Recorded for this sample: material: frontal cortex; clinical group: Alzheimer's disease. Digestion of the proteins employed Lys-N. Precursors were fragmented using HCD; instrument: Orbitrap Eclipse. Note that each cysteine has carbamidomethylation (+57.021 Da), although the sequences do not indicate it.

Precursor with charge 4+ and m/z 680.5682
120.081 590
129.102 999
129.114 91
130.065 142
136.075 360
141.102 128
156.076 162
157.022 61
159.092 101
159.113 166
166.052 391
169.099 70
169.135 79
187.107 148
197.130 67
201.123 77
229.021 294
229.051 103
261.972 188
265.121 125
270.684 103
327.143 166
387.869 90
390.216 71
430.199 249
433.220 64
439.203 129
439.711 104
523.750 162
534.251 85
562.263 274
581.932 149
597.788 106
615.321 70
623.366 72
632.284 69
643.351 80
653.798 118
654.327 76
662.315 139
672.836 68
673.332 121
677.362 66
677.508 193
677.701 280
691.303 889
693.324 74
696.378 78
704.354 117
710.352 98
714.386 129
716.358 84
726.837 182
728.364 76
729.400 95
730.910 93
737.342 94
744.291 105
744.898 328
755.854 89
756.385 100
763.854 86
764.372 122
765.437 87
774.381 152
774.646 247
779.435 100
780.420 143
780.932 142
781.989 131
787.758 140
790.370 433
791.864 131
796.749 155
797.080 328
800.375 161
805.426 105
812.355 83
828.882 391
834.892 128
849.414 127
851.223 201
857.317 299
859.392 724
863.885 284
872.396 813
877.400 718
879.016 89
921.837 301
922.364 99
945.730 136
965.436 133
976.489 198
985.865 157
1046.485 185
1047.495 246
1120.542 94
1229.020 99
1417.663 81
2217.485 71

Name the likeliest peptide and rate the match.
[+42.0106]-ARYEEVSVSGFEEFHRAVEQHNG 0.99

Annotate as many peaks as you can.
y3+ 327.143 | y9+ 1047.495 | y10++ 597.788 | y11++ 662.315 | y12++ 726.837 | y13++ 800.375 | y14++ 828.882 | y15++ 872.396 | y15+++ 581.932 | y17++ 965.436 | b3+ 433.220 | b4+ 562.263 | b5+ 691.303 | b6+ 790.370 | b7+ 877.400 | b7++ 439.203 | b8+ 976.489 | b10+ 1120.542 | y11-NH3++ 653.798 | y13-NH3++ 791.864 | y15-NH3++ 863.885 | b7-H2O+ 859.392 | b7-H2O++ 430.199 | b9-NH3+ 1046.485 | b9-NH3++ 523.750 | a7+ 849.414 | VS-CO internal 159.113 | VS-H2O internal 169.099 | VS internal 187.107 | Imm-F 120.081 | Imm-R 129.114 | Imm-Y 136.075